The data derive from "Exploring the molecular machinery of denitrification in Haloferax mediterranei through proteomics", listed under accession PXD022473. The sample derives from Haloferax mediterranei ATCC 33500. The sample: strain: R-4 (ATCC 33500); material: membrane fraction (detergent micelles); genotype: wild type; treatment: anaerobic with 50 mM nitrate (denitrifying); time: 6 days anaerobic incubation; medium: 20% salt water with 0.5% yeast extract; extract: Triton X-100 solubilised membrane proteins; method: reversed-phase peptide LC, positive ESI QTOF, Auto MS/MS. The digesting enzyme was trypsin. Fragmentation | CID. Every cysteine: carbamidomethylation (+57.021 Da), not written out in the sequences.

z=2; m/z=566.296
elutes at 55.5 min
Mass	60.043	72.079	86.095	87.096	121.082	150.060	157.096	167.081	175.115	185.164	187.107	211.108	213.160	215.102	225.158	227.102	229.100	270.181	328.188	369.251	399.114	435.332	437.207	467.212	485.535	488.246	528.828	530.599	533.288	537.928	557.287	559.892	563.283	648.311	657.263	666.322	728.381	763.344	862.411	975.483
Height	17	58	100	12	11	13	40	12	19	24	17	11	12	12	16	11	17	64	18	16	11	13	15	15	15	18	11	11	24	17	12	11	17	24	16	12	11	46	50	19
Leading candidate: GVLVDDGGMLR, probability 0.99
Mods: none
Formula: C47H82N14O16S
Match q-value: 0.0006
From protein: Uncharacterized protein (HFX_2979, I3R8T3)
Location: 227-237
Observed mass: 1130.577 Da
Residues whose order the peaks leave open: G1-V2, G7-L10
Fragment assignments: {"imm V": 72.079, "imm L/I": 86.095, "b2+": 157.096, "y1+": 175.115, "VL-CO internal": 185.164, "VD-CO internal": 187.107, "VL internal": 213.160, "VD internal": 215.102, "b3+": 270.181, "LVD internal": 328.188, "b4+": 369.251, "y9++": 488.246, "y5+": 533.288, "precursor-H2O++": 557.287, "y6+": 648.311, "y7+": 763.344, "y8+": 862.411, "y9+": 975.483}